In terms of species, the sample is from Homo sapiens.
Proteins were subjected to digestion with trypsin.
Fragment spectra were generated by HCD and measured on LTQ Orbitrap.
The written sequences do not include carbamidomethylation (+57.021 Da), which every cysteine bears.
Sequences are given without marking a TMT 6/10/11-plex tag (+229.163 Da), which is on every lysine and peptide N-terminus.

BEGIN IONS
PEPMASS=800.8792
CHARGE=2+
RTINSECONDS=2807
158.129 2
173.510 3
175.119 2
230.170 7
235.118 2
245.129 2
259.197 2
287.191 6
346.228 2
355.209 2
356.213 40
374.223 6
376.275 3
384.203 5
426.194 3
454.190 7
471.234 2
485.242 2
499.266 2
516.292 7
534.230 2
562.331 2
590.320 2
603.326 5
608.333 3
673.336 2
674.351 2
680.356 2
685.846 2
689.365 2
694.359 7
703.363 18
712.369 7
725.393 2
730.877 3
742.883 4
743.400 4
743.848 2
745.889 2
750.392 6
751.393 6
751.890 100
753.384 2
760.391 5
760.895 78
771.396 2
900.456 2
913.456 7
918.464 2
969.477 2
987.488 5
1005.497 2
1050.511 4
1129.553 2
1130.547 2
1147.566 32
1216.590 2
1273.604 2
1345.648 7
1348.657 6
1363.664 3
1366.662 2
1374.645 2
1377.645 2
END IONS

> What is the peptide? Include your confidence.
GS(ph)PHYFSPFRP
Estimated probability: 0.99

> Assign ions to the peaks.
{"516.29": "y4", "603.33": "y5 +S", "750.39": "y6 +F", "913.46": "y7 +Y", "1050.51": "y8 +H", "1147.57": "y9 +P", "287.19": "b1 +G", "454.19": "b2 +S(ph)", "499.27": "y4-NH3", "1129.55": "y9-H2O", "1130.55": "y9-NH3", "1216.59": "y10-H3PO4", "356.21": "b2-H3PO4", "590.32": "b4-H3PO4", "753.38": "b5-H3PO4", "900.46": "b6-H3PO4", "987.49": "b7-H3PO4", "534.23": "b7-H2O^2+", "694.36": "b10-H3PO4^2+", "259.20": "a1", "751.89": "precursor-H3PO4^2+", "235.12": "internal PH", "245.13": "internal PF", "230.17": "cleaved tag"}